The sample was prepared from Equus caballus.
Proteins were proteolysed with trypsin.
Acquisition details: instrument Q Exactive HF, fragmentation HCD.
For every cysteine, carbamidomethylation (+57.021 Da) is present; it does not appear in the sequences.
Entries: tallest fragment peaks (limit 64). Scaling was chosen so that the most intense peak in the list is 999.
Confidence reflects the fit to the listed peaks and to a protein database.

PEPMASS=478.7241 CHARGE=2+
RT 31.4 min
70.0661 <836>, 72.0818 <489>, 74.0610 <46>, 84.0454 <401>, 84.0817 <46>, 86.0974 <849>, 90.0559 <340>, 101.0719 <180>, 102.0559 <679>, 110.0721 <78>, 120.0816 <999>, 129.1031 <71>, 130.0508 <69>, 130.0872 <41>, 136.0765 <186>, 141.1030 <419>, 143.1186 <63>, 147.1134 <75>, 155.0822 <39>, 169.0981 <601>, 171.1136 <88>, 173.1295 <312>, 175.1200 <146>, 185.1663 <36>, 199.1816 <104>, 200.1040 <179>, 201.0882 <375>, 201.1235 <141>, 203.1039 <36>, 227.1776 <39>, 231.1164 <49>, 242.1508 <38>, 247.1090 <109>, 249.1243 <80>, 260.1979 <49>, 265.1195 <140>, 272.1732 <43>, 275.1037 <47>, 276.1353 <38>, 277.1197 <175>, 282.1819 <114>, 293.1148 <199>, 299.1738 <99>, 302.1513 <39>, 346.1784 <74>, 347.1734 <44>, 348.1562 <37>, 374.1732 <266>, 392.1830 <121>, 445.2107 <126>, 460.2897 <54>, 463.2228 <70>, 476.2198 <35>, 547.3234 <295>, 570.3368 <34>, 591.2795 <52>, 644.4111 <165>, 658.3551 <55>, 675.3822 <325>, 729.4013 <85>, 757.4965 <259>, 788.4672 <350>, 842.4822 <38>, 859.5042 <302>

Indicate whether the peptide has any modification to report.
The answer is no.

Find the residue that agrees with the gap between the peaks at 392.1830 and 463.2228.
Gap of 71.0398 observed, consistent with residue mass 71.0371 for alanine (A).

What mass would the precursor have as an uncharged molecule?
In daltons, 955.434, from (m/z − 1.00728) × 2.

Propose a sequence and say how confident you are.
EYVAQFEA
Confidence in the match: 95%

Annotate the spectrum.
120.0816 (immonium F); 102.0559 (a1); 72.0818 (immonium V); 84.0454 (immonium E-H2O); 201.0882 (y2-H2O); 90.0559 (y1); 374.1732 (b3-H2O); 293.1148 (b2); 136.0765 (immonium Y); 101.0719 (immonium Q); 265.1195 (a2); 445.2107 (b4-H2O); 392.1830 (b3); 299.1738 (int VAQ); 463.2228 (b4); 591.2795 (b5); 275.1037 (b2-H2O); 347.1734 (int AQF); 348.1562 (y3-H2O); 476.2198 (y4-H2O)

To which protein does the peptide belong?
Apolipoprotein A-I (APOA1, A0A9L0RR06), residues 51 to 58.

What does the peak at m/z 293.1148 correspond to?
mz=293.1148; ion=b2; description=the first 2 residues (EY), charge 1+